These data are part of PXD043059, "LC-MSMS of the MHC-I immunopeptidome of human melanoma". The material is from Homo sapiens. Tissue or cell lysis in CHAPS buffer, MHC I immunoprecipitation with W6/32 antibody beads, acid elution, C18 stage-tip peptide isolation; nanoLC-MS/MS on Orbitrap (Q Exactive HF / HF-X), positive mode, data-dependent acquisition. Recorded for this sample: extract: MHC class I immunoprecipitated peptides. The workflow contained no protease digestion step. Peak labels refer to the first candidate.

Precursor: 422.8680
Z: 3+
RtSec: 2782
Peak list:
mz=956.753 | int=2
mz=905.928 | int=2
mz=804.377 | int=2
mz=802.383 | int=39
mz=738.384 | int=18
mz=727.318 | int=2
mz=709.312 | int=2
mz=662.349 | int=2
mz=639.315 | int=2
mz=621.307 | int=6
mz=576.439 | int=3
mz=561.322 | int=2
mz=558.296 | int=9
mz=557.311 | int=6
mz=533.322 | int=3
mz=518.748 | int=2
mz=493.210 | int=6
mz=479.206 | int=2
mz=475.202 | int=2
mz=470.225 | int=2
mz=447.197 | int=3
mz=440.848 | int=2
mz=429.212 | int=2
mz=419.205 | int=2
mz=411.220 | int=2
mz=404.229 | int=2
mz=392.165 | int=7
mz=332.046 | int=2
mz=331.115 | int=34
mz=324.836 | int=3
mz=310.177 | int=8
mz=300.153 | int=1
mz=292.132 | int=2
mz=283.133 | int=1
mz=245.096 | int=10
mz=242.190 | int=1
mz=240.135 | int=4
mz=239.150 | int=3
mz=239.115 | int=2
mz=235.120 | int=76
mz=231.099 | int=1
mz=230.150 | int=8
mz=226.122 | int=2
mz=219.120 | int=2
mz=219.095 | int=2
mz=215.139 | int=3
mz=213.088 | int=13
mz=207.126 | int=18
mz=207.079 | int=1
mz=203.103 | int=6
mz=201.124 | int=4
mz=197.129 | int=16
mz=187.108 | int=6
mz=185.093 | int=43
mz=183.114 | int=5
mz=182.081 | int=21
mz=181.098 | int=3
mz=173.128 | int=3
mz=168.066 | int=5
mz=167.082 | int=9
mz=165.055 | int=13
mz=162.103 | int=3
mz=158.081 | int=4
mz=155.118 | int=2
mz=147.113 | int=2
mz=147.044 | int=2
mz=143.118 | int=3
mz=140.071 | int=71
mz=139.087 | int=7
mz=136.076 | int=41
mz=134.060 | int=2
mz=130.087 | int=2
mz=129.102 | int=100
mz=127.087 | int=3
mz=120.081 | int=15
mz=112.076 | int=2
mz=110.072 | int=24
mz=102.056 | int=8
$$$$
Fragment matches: y1 +Y (182.081); y2 +K (310.177); y3 +T (411.220); y4 +F (558.296); y6 +PM(ox) (802.383); y7(2+) +H (470.225); y8(2+) +P (518.748); b2 +ET (231.099); b8(2+) (479.206); y6-64 (738.384); b2-18 (213.088); b4-18 (447.197); a1 (102.056); a2 (203.103); a3 (300.153); int. PM(ox)F (392.165); int. PM(ox)FT (493.210); int. PM(ox)FTK (621.307); imm. H (110.072); imm. F (120.081); imm. Y (136.076)
Rank 1: ETPHPM(ox)FTKY 99%
Molecular formula: C58H83N13O17S
Calculated monoisotopic mass: 1265.5751 Da
Backbone bonds with an ion: 7 of 9
Species: Homo sapiens